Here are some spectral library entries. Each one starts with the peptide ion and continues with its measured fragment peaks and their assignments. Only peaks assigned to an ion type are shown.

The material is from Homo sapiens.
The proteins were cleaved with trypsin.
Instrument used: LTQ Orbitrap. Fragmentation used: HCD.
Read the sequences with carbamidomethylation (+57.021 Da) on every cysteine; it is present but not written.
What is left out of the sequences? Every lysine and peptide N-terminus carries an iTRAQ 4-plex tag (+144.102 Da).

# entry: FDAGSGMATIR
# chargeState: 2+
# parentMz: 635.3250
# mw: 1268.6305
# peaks
112.086,"20" Imm-R-NH3
120.081,"61" Imm-F
145.108,"95" intact tag
158.092,"30" y1-NH3
175.119,"74" y1
288.202,"23" y2
407.207,"100" b2
442.278,"19" y4-H2O
478.243,"21" b3
648.350,"34" y6
679.320,"18" b6
792.398,"47" y8
863.441,"35" y9
978.471,"23" y10
Confidence: 0.99

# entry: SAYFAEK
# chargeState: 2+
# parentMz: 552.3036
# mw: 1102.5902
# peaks
120.081,"8" Imm-F
136.076,"14" Imm-Y
145.108,"26" intact tag
204.148,"6" a1
232.143,"14" b1
274.189,"4" y1-NH3
291.216,"100" y1
303.181,"13" b2
402.248,"35" y2-H2O
420.260,"28" y2
438.249,"41" a3
466.244,"31" b3
473.285,"5" y3-H2O
491.297,"64" y3
543.300,"4" precursor-H2O++
585.317,"11" a4
613.312,"12" b4
638.365,"50" y4
684.348,"9" b5
801.429,"15" y5
813.391,"5" b6
872.463,"9" y6
Confidence: 0.99

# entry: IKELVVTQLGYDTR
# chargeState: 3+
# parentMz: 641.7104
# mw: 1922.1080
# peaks
136.076,"23" Imm-Y
145.108,"23" intact tag
158.092,"16" y1-NH3
175.119,"37" y1
258.156,"10" y2-H2O
259.140,"12" y2-NH3
276.166,"100" y2
330.222,"57" b3++
378.247,"11" b4-NH3++
386.765,"53" b4++
391.194,"6" y3
402.247,"12" internal KE
427.789,"6" b5-NH3++
436.298,"42" b5++
485.832,"15" b6++
527.349,"15" b7-H2O++
611.277,"28" y5
724.362,"19" y6
772.519,"13" b4
871.592,"10" b5
Confidence: 0.99

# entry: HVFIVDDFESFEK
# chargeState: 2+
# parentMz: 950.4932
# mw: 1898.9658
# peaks
110.071,"33" Imm-H
120.081,"73" Imm-F
145.109,"51" intact tag
282.167,"13" b1
291.215,"100" y1
381.237,"32" b2
402.247,"36" y2-H2O
420.258,"29" y2
500.311,"9" a3
528.307,"29" b3
567.326,"19" y3
613.392,"14" a4
641.390,"17" b4
654.360,"43" y4
Confidence: 0.99

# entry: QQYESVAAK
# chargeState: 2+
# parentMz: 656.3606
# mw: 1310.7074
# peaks
136.075,"14" Imm-Y
143.081,"18" internal AA
145.108,"34" intact tag
245.172,"7" a1
273.168,"19" b1
274.188,"6" y1-NH3
291.215,"99" y1
293.112,"4" internal YE
362.252,"80" y2
401.227,"19" b2
433.289,"100" y3
532.357,"20" y4
536.297,"14" a3
564.289,"12" b3
619.390,"45" y5
647.356,"10" precursor-H2O++
647.847,"42" precursor-NH3++
693.331,"22" b4
730.422,"5" y6-H2O
748.432,"21" y6
762.350,"10" b5-H2O
780.365,"7" b5
861.424,"6" b6-H2O
911.495,"9" y7
1039.554,"4" y8
Confidence: 0.99

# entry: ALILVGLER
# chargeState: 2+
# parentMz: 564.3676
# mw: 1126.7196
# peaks
112.086,"4" Imm-R-NH3
145.108,"22" intact tag
158.092,"6" y1-NH3
175.119,"13" y1
216.145,"25" b1
301.235,"11" a2
329.231,"47" b2
414.320,"41" a3
417.245,"4" y3
442.315,"57" b3
457.239,"11" y4-NH3
474.267,"59" y4
527.405,"5" a4
555.400,"27" b4
556.307,"5" y5-NH3
573.335,"60" y5
654.466,"8" b5
669.394,"4" y6-NH3
686.419,"100" y6
711.489,"13" b6
799.503,"37" y7
912.587,"23" y8
Confidence: 0.99